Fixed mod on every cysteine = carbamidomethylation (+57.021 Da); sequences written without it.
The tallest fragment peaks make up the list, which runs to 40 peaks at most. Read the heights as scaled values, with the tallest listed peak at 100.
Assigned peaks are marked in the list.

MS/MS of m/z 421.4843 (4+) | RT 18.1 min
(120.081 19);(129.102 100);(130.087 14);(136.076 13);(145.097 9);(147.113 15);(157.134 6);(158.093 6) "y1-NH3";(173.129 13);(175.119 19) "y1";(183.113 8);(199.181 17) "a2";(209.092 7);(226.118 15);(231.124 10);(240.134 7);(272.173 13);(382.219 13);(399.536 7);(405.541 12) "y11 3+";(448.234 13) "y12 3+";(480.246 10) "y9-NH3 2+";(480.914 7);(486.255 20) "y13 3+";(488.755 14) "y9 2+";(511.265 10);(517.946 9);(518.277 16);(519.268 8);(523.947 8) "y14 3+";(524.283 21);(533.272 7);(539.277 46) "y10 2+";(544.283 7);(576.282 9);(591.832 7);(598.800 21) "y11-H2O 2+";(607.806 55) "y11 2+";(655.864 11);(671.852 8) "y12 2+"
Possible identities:
1. LLNKHTALRGEMSGR (99%)
Modifications: none; Molecular formula: C70H123N25O21S; Share of listed intensity explained: 40%; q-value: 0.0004; From protein: Spectrin beta chain, non-erythrocytic 2 (SPTBN2, O15020); Species: Homo sapiens; Precursor neutral mass: 1681.908 Da

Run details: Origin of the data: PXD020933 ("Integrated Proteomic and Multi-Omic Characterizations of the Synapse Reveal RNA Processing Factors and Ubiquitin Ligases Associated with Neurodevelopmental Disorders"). Species listed for the study: Homo sapiens and Mus musculus. The sample: strain: hiPSC-derived induced neurons; material: induced neurons; time: 3 weeks; extract: postsynaptic density fraction. The protein sample was treated with trypsin for digestion. Recorded with HCD fragmentation (instrument: Q Exactive).